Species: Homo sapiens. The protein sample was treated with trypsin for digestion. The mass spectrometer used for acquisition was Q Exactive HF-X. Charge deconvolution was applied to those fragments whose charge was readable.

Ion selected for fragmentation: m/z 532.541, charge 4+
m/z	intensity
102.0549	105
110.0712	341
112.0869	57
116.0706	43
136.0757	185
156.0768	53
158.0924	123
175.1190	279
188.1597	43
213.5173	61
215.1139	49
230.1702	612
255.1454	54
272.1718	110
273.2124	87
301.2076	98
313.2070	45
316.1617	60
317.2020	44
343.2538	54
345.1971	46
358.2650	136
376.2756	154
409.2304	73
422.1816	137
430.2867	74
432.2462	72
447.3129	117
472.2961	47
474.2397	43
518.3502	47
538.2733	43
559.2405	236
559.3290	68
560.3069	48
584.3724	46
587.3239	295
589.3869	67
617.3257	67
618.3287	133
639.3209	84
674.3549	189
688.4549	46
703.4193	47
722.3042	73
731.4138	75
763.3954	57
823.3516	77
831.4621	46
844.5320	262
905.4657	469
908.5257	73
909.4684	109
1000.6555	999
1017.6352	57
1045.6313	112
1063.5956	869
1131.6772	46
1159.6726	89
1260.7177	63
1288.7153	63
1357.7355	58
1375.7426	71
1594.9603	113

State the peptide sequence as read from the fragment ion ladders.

For precursor m/z 532.541 and charge 4+: neutral mass 2126.135 Da.

Beginning at water plus a proton (19.018), read the y ions from the C-terminus:
y1 175.1190: +156.1012 = R
y2 272.1718: +97.0528 = P
y3 409.2304: +137.0586 = H
y4 538.2733: +129.0429 = E
y5 639.3209: +101.0476 = T
End of the y ladder to MH+: 1487.82 = an open gap

b ions, from the N-terminus, starting at a proton (1.007):
b1 317.2020: +316.1947 = S with the terminal +229.16
b2 430.2867: +113.0847 = L/I
b3 559.3290: +129.0423 = E
b5 1045.6313: +486.3023 = a gap that could be E + K(+229.16)
b6 1159.6726: +114.0413 = N
b7 1288.7153: +129.0427 = E
b8 1375.7426: +87.0273 = S

Given the precursor mass, the b ion at 1375.7426 and the y ion at 639.3209 break bonds that are 113.09 apart: L/I

Partial sequence: [TMT6plex]-SLE[gap 486.3023]NESLTEHPR. L = Leu or Ile.

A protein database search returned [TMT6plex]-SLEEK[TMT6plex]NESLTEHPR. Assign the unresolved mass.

- EK[TMT6plex]: calculated 486.300, observed 486.3023
Calculated mass 2126.137 Da; observed 2126.135 Da.

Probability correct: 0.99
Peak assignments:
* 230.1702 = tag ion
* 110.0712 = imm. H
* 175.1190 = y1
* 158.0924 = y1-NH3
* 1045.6313 = b5
* 272.1718 = y2
* 102.0549 = imm. E
* 1159.6726 = b6
* 639.3209 = y5
* 430.2867 = b2
* 409.2304 = y3
* 1375.7426 = b8
* 559.3290 = b3
* 1260.7177 = a7
* 1288.7153 = b7
* 1357.7355 = b8-H2O
* 112.0869 = imm. R-NH3
* 1017.6352 = a5
* 255.1454 = y2-NH3
* 1131.6772 = a6
* 317.2020 = b1
* 538.2733 = y4